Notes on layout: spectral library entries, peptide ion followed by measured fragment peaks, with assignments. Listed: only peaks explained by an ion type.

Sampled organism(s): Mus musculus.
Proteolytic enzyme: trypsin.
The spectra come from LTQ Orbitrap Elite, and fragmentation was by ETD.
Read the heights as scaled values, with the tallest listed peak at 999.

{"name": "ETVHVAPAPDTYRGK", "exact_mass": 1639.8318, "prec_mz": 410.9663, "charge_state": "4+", "peak_list": [[188.116, 172, "z2"], [204.135, 75, "y2"], [304.668, 144, "z5^2+"], [344.217, 999, "z3"], [362.182, 219, "z6^2+"], [446.227, 136, "z8^2+"], [460.252, 144, "c9^2+"], [484.253, 471, "c4"], [507.281, 280, "z4"], [517.768, 304, "c10^2+"], [568.292, 241, "c11^2+"], [579.807, 441, "z11^2+"], [583.322, 270, "c5"], [608.328, 437, "z5"], [649.824, 886, "c12^2+"], [723.352, 217, "z6"], [727.875, 288, "c13^2+"], [748.391, 114, "z14^2+"], [751.410, 171, "c7"], [756.385, 600, "c14^2+"], [891.450, 95, "z8"], [892.455, 113, "z8+H"], [919.503, 255, "c9"], [1034.525, 204, "c10"], [1060.543, 139, "z10+H"], [1135.572, 73, "c11"], [1159.612, 186, "z11+H"], [1298.643, 80, "c12"]]}
Confidence: secure, 99%